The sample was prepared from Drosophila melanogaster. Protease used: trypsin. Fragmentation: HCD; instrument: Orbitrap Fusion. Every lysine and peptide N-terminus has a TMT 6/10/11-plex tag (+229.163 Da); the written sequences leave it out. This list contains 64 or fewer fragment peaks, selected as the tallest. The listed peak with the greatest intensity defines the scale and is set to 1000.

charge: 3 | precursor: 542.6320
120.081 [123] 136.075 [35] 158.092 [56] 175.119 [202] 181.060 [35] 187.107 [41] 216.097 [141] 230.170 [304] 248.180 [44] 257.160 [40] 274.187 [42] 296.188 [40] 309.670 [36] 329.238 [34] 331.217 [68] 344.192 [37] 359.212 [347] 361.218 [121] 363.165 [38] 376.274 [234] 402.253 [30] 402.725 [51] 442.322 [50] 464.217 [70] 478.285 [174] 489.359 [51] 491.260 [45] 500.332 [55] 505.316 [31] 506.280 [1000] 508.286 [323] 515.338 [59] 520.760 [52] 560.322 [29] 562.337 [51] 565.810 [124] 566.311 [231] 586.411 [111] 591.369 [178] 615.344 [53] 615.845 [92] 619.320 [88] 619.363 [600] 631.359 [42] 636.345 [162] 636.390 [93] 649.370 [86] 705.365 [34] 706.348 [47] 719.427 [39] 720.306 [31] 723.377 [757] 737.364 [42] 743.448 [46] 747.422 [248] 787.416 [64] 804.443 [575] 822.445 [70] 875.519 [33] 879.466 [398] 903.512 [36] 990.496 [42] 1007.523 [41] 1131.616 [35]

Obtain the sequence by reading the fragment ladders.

From precursor m/z 542.6320 and charge 3+, the neutral mass comes to 1624.874 Da.

y fragments, read from the C-terminus, starting with one water and one proton (19.018):
y1 175.119: +156.101 = R
y2 274.187: +99.068 = V
y3 361.218: +87.031 = S
y4 508.286: +147.068 = F
y5 636.345: +128.059 = Q
y6 723.377: +87.032 = S
y7 822.445: +99.068 = V
y8 879.466: +57.021 = G
y9 1007.523: +128.057 = Q
Step from the last y ion to MH+: 618.36 = a gap, left open

The b series is read from the N-terminus and starts from a proton (1.007):
b1 359.212: +358.205 = E with the terminal +229.16
b2 506.280: +147.068 = F
b3 619.363: +113.083 = L/I
b4 747.422: +128.059 = Q
b5 804.443: +57.021 = G
b6 903.512: +99.069 = V

Peptide matched to the spectrum: EFIQGVSQFSVR, computed mass 1624.878 Da. The masses do not tell L from I, so that choice is not read from the ladders.

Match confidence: confident
What each peak is: 120.081 (imm F); 158.092 (y1-NH3+); 175.119 (y1+); 187.107 (internal VS); 216.097 (internal SQ); 230.170 (tag ion); 257.160 (y2-NH3+); 274.187 (y2+); 309.670 (y5-H2O++); 331.217 (a1+); 344.192 (y3-NH3+); 359.212 (b1+); 361.218 (y3+); 363.165 (internal SQF); 402.725 (y7-H2O++); 478.285 (a2+); 491.260 (y4-NH3+); 506.280 (b2+); 508.286 (y4+); 591.369 (a3+); 619.320 (y5-NH3+); 619.363 (b3+); 636.345 (y5+); 705.365 (y6-H2O+); 706.348 (y6-NH3+); 719.427 (a4+); 723.377 (y6+); 747.422 (b4+); 787.416 (b5-NH3+); 804.443 (b5+); 822.445 (y7+); 875.519 (a6+); 879.466 (y8+); 903.512 (b6+); 990.496 (y9-NH3+); 1007.523 (y9+)